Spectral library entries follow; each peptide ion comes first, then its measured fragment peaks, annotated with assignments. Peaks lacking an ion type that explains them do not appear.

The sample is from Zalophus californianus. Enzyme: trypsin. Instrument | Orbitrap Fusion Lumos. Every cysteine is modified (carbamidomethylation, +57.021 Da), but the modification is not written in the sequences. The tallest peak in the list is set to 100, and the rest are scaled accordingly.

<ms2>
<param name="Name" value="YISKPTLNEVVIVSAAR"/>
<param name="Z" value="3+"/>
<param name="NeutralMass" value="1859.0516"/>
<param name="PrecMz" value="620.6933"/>
<productMz>158.093 171.113 173.129 175.119 185.165 187.145 199.108 201.124 213.160 215.140 216.135 229.129 244.093 246.157 249.161 277.156 317.194 343.161 387.201 404.227 426.235 486.272 503.296 523.782 555.281 616.380 654.347 684.898 715.449 803.466 814.518 917.510 943.560 1028.540 1029.533 1046.554 1057.599 1145.621 1170.691 1244.692 1368.792</productMz>
<y>3.6 5.0 3.7 19.5 15.6 5.9 4.3 5.3 8.1 4.5 10.2 5.5 4.8 3.3 57.8 16.1 7.7 3.2 5.8 39.5 4.3 3.5 69.8 9.0 11.3 89.4 5.7 5.5 100.0 7.8 17.9 10.6 6.9 3.8 4.9 36.7 6.7 11.3 3.2 6.6 6.4</y>
<ann>"y1-NH3" "PT-CO internal" "IS-CO internal" "y1" "VI-CO internal" "TL-CO internal" "PT internal" "IS internal" "VI internal" "TL internal" "SK internal" "y2-NH3" "NE internal" "y2" "a2" "b2" "y3" "NEV internal" "y4-NH3" "y4" "PTLN internal" "y5-NH3" "y5" "b9 2+" "PTLNE internal" "y6" "PTLNEV internal" "y13 2+" "y7" "b7" "y8" "b8" "y9" "b9-H2O" "b9-NH3" "b9" "y10" "b10" "y11" "b11" "y13"</ann>
</ms2>
Reliability: 99%